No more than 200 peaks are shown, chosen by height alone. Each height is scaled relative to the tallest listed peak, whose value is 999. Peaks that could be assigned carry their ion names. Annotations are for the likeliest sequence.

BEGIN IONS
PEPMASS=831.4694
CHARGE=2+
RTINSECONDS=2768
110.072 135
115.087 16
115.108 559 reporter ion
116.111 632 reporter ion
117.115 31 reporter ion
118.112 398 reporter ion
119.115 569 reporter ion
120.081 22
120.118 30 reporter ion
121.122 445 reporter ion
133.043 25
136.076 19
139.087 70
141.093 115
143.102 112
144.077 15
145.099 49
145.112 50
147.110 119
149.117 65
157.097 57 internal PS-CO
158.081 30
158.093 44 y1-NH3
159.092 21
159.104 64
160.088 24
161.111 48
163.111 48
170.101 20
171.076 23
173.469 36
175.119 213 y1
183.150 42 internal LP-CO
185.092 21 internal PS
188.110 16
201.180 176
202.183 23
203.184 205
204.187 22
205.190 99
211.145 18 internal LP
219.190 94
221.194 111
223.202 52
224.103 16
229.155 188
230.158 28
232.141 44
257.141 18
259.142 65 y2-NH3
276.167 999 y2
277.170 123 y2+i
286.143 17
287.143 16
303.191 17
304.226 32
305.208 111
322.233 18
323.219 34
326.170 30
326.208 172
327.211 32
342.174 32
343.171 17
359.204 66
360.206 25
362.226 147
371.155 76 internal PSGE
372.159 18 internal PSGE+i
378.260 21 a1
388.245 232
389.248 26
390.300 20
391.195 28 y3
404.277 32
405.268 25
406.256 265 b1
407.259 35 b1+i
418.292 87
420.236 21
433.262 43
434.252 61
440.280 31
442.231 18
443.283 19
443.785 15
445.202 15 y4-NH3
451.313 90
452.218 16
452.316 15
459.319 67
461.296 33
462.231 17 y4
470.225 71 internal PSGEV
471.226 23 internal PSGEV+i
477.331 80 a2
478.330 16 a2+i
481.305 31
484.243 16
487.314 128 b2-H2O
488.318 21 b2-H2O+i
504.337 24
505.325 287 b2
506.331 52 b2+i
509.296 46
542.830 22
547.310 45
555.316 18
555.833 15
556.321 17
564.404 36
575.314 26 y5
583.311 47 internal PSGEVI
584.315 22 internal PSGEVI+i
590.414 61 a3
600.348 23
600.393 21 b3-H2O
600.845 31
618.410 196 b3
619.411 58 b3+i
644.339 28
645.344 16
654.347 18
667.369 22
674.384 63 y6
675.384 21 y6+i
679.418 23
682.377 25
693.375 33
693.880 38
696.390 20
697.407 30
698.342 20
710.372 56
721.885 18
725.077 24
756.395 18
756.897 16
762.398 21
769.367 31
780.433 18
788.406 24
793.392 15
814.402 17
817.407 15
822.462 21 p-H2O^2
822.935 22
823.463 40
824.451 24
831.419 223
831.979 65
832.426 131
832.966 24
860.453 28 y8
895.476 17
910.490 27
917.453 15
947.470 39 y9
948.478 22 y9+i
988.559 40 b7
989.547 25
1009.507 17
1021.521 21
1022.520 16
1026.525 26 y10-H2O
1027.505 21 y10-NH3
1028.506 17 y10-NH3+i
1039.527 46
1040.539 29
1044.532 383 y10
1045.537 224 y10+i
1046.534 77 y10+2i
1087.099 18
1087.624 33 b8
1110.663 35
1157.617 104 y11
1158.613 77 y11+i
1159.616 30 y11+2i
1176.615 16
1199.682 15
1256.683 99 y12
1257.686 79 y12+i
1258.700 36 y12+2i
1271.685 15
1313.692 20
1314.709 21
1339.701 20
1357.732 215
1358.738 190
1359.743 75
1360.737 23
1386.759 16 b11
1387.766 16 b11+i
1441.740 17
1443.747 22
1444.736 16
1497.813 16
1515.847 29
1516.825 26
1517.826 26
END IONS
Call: (itraq8)-TVLPSGEVIADTR
Estimated confidence: 0.99
Modified residues: an iTRAQ 8-plex tag on the N-terminus; Monoisotopic mass: 1660.9303 Da; Mass error: -3.6 ppm; Backbone bonds with an ion: 11 of 12; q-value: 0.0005; Measured neutral mass: 1660.924 Da; Residues the ladder does not order: G6-E7

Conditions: Biological source: Sus scrofa domesticus. The sample: run type: fraction series; strain: Duroc x Landrace x Large White crossbred; material: longissimus dorsi skeletal muscle; multiplexed diets: control (1.31% lysine), lysine deficiency (0.83% lysine), lysine rescue, pooled reference; fraction: 12. The proteins had been digested by trypsin. Mass spectrometer: Orbitrap Fusion. Fragmentation method: HCD.